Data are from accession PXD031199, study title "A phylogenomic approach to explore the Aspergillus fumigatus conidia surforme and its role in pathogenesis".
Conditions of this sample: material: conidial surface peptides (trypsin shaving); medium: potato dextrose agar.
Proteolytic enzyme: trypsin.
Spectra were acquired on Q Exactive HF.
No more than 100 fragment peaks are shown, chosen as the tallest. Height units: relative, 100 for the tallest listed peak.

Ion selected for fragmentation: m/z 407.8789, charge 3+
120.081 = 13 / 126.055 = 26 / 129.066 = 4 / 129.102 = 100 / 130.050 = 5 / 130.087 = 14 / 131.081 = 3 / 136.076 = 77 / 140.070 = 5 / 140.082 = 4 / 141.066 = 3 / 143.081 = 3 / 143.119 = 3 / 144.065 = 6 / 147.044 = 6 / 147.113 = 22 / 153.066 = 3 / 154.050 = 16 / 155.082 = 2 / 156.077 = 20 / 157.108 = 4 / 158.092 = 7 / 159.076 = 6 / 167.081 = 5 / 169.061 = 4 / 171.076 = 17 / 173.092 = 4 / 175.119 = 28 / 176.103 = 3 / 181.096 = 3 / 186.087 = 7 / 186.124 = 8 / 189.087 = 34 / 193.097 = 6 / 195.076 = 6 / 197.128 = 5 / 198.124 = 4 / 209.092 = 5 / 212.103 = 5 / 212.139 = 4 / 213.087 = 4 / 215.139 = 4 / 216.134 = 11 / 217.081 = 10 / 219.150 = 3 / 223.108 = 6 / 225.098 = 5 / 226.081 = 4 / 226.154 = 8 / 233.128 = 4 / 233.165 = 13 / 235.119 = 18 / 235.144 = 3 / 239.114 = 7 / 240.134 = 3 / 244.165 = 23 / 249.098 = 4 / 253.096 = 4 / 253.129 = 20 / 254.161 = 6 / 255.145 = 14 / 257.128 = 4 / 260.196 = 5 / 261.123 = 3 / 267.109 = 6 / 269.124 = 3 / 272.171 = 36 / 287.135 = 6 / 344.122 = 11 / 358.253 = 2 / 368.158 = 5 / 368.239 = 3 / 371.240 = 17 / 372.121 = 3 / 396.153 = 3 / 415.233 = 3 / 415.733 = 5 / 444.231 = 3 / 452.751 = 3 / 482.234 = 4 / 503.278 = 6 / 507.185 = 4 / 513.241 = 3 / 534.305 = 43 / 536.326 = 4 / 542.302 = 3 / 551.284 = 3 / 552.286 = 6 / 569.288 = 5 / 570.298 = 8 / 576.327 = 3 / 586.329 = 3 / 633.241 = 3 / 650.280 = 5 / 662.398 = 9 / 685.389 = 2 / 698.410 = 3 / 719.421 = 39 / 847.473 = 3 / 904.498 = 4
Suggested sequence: SETGQGKYVPR (confidence 99%)
PTMs: none | Molecular formula: C52H84N16O18 | Calculated mass: 1220.6149 Da | Explained intensity: 38% | Cleavages seen: 9 of 10 | Termini: one end was not made by the enzyme
Fragment ions: Y immonium 136.08, y1-H2O 157.11, y1-NH3 158.09, y1 175.12, y3++ 186.12, a2 189.09, b2 217.08, y2-H2O 254.16, y2-NH3 255.15, TGQ-H2O internal 269.12, y2 272.17, TGQ internal 287.14, y3 371.24, y7-NH3++ 415.73, y8++ 452.75, y9++ 503.28, y4 534.31, y5 662.40, y6 719.42, y7 847.47, y8 904.50